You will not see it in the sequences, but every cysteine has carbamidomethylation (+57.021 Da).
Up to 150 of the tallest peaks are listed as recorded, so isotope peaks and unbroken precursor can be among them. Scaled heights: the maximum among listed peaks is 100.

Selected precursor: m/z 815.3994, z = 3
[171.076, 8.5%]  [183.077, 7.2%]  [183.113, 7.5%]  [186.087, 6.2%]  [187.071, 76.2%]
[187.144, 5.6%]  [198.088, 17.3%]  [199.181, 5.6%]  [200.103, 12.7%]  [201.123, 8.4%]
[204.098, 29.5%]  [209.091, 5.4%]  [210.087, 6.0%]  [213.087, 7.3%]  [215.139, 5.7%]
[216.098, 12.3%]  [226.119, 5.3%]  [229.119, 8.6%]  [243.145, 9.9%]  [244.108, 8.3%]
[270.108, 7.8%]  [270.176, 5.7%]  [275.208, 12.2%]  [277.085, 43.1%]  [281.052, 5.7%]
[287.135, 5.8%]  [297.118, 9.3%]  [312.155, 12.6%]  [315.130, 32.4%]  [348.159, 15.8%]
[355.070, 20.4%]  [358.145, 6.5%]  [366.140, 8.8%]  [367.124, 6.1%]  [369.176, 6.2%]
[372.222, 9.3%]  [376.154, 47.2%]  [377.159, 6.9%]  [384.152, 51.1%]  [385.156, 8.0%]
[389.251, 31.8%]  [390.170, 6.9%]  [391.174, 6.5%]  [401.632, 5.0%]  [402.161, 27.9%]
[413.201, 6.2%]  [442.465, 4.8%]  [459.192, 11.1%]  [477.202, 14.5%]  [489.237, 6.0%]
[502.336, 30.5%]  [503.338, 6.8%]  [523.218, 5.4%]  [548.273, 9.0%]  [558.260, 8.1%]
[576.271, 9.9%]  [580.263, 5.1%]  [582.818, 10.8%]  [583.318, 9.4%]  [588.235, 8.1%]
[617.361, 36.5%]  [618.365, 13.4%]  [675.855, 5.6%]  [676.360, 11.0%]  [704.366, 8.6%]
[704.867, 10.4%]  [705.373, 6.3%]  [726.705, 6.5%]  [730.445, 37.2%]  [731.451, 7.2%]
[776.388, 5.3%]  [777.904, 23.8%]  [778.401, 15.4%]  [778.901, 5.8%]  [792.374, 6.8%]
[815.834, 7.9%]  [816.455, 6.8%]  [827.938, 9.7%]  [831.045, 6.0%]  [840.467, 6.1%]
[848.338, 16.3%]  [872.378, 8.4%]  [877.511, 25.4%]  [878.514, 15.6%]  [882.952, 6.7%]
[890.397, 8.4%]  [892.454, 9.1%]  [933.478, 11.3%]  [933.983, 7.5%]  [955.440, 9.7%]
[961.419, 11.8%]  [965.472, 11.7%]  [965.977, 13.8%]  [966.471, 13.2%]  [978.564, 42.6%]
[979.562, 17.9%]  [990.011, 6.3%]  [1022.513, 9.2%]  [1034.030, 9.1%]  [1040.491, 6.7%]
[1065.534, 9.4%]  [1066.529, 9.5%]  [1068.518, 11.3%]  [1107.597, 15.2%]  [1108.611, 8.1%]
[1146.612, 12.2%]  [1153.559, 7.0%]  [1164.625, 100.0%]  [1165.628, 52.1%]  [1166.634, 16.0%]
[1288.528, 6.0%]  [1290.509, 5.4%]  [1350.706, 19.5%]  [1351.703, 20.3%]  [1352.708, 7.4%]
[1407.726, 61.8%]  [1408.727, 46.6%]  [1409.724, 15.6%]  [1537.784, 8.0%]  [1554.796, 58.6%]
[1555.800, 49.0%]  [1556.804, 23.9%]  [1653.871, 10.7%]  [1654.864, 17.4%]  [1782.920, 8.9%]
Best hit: DAQSIM[Oxidation]EVFGWGETFLDINKK (prob. 99%)
Chemical formula: C110H166N26O35S
Calculated monoisotopic mass: 2443.1730 Da
Precursor error: +1.4 ppm
Bond coverage: 18 of 20
Protein match: 18S rRNA aminocarboxypropyltransferase (EHI_100490, C4M0T7)
Precursor neutral mass: 2443.176 Da
Order not shown by the fragments: D1-A2
Fragment annotation:
y2: 275.208
y3: 389.251
y4: 502.336
y5: 617.361
y6: 730.445
y7: 877.511
y8: 978.564
y9: 1107.597
y10: 1164.625
y10²⁺: 582.818
y11: 1350.706
y11²⁺: 675.855
y12: 1407.726
y12²⁺: 704.366
y13: 1554.796
y13²⁺: 777.904
y14: 1653.871
y15: 1782.920
y16²⁺: 965.472
y18²⁺: 1065.534
b2: 187.071
b3: 315.130
b4: 402.161
b8: 890.397
y3-NH3: 372.222
y10-H2O: 1146.612
y13-NH3: 1537.784
y15-H2O²⁺: 882.952
y16-CH4SO²⁺: 933.478
b3-H2O: 297.118
b4-H2O: 384.152
b8-H2O: 872.378
a3: 287.135
internal-SI-H2O: 183.113
internal-QS-H2O: 198.088
internal-AQ: 200.103
internal-SI: 201.123
internal-QS: 216.098
internal-EV: 229.119
internal-NK: 243.145
internal-GW: 244.108
internal-M[Oxidation]E: 277.085
internal-SIM[Oxidation]: 348.159
internal-M[Oxidation]EV-H2O: 358.145
internal-M[Oxidation]EV: 376.154
internal-IM[Oxidation]E: 390.170
internal-FGW: 391.174
internal-SIM[Oxidation]E: 477.202
internal-IM[Oxidation]EV: 489.237
internal-M[Oxidation]EVF: 523.218
internal-M[Oxidation]EV isotope: 377.159
b4-H2O isotope: 385.156
y4 isotope: 503.338
y10²⁺ isotope: 583.318
y5 isotope: 618.365
y12²⁺ isotope: 704.867
y12²⁺ 2nd isotope: 705.373
y6 isotope: 731.451
y13²⁺ isotope: 778.401
y13²⁺ 2nd isotope: 778.901
y7 isotope: 878.514
y16-CH4SO²⁺ isotope: 933.983
y16²⁺ isotope: 965.977
y16²⁺ 2nd isotope: 966.471
y8 isotope: 979.562
y10 isotope: 1165.628
y10 2nd isotope: 1166.634
y11 isotope: 1351.703
y11 2nd isotope: 1352.708
y12 isotope: 1408.727
y12 2nd isotope: 1409.724
y13 isotope: 1555.800
y13 2nd isotope: 1556.804
y14 isotope: 1654.864

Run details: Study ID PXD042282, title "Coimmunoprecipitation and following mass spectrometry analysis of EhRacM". The specimen is from Entamoeba histolytica HM-1:IMSS. Sample details: strain: HM-1:IMSS; material: trophozoites; genotype: HA-EhRacM overexpression; treatment: DSP crosslinking; medium: BIS medium; extract: anti-HA co-immunoprecipitation eluate. Enzyme used for proteolysis: trypsin. Measured on Orbitrap Fusion Lumos.